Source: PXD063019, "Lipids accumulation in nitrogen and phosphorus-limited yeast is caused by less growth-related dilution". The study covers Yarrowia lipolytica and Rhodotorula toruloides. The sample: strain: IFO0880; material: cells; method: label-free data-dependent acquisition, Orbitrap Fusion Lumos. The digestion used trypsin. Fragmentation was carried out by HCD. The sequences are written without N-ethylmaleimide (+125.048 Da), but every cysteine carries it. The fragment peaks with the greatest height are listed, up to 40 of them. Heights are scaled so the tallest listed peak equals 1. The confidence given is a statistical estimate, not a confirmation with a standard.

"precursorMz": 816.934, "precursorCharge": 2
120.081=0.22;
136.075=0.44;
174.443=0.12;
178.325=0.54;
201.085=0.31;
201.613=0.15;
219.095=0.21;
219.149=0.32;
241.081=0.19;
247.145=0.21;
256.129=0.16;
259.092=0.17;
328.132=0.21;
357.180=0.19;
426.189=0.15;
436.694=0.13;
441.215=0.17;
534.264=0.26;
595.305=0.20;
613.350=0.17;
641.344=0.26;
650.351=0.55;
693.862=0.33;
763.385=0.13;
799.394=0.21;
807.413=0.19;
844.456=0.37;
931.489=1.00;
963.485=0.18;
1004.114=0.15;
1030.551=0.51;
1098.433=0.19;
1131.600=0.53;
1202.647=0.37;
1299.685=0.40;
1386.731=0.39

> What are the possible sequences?
FVSPATVSPEWALTK
Probability correct: 99%

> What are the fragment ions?
120.08 (F immonium) | 219.15 (a2) | 247.15 (b2) | 256.13 (int(SPA)) | 641.34 (y12-H2O++) | 650.35 (y12++) | 693.86 (y13++) | 844.46 (y7) | 931.49 (y8) | 1030.55 (y9) | 1131.60 (y10) | 1202.65 (y11) | 1299.69 (y12) | 1386.73 (y13)